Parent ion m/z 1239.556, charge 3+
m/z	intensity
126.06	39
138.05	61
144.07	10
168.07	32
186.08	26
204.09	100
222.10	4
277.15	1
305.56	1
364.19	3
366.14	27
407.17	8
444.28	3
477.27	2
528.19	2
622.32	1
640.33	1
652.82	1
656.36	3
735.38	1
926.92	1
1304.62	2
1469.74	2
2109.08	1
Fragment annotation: nothing assigned
Possible identities: no reliable match
Measured neutral mass: 3715.646 Da

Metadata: The sample material stems from Mus musculus. Experimental condition: treatment: pulsed SILAC heavy lysine diet. Enzyme: trypsin. Ion dissociation was performed by HCD.